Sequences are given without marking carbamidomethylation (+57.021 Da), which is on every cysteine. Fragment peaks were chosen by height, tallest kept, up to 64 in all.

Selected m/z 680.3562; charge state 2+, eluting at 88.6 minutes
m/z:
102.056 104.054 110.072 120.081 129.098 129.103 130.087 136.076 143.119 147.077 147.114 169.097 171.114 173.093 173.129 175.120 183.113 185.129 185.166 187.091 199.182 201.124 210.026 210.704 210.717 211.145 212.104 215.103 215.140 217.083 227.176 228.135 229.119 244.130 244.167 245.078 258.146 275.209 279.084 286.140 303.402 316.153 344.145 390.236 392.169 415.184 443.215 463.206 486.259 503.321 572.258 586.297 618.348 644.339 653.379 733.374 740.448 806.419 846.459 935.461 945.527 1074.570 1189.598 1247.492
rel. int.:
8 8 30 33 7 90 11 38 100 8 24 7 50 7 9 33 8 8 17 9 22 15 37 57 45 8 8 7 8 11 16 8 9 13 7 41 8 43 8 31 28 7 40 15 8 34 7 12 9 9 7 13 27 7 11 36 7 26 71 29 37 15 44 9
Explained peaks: 147.114 is y1+, 275.209 is y2+, 390.236 is y3+, 503.321 is y4+, 618.348 is y5+, 733.374 is y6+, 846.459 is y7+, 945.527 is y8+, 1074.570 is y9+, 1189.598 is y10+, 171.114 is b2+, 286.140 is b3+, 415.184 is b4+, 129.103 is y1-H2O+, 130.087 is y1-NH3+, 586.297 is y10-H2O++, 143.119 is a2+, 258.146 is a3+, 201.124 is int. EV-CO, 215.103 is int. VD, 217.083 is int. DE-CO, 229.119 is int. EV, 244.130 is int. DK, 245.078 is int. DE, 344.145 is int. VDE, 443.215 is int. VDEV, 102.056 is imm. E
Best match: AVDEVLDDIDKK (secure)
Molecular formula: C58H98N14O23
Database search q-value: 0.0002
Measured neutral mass: 1358.698 Da
Stretches of unproven order: A1-V2

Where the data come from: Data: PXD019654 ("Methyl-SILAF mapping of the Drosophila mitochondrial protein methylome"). Organism(s): Drosophila melanogaster. Peptides were generated by digestion with trypsin. The peptide ions were fragmented by HCD.